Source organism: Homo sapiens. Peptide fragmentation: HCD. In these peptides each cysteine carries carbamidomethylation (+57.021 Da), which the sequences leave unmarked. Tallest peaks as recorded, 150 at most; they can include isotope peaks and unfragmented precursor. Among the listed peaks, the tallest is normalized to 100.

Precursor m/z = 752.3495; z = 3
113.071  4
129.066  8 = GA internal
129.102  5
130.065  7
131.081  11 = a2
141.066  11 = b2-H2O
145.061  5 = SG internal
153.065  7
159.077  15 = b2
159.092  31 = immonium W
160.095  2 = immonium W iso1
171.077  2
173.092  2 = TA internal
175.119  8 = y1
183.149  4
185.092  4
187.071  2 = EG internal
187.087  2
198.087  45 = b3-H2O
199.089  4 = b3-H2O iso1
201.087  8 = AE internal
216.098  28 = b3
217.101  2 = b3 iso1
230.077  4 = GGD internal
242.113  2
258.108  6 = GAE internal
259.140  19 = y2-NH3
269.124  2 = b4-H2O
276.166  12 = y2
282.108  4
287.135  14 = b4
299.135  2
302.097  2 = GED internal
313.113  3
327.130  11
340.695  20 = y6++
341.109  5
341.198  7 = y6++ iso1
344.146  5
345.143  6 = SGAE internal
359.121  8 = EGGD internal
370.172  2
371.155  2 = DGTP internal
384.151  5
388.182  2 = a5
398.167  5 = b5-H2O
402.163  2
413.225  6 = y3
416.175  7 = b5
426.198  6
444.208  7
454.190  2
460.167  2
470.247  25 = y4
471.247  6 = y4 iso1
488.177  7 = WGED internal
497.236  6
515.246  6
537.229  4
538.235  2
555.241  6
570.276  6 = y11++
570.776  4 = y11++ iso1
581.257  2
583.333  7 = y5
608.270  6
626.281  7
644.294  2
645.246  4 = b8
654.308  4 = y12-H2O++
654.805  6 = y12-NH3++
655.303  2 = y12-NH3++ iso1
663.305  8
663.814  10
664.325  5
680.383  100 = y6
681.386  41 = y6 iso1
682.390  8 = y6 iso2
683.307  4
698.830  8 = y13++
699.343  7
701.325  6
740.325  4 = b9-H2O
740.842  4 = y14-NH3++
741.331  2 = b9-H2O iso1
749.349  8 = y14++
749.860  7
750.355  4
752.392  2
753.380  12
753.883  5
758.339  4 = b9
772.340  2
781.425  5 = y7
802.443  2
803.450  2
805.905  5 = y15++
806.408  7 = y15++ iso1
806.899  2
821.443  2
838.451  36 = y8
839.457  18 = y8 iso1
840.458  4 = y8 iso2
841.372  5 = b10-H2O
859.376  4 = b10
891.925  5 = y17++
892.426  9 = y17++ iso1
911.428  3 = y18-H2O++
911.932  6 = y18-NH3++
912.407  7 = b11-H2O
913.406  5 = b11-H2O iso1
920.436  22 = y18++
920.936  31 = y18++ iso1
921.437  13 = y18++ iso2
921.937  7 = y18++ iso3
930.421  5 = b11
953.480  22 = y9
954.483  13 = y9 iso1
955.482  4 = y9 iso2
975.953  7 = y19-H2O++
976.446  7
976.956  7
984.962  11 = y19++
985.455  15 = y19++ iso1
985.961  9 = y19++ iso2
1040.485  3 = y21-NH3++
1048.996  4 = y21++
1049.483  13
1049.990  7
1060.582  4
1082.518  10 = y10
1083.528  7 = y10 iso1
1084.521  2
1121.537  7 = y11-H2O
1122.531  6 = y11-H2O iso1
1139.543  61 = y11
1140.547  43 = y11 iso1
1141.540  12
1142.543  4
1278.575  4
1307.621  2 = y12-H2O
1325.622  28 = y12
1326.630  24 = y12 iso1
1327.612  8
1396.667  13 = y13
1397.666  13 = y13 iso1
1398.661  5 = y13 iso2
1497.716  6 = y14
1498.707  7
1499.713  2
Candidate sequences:
  ASGAEGGDLTAWGEDGTPLGHTR (prob. 99%)
Molecular formula: C94H143N29O36
Mass error: +0.7 ppm
Explained intensity: 78%
Observed mass: 2254.027 Da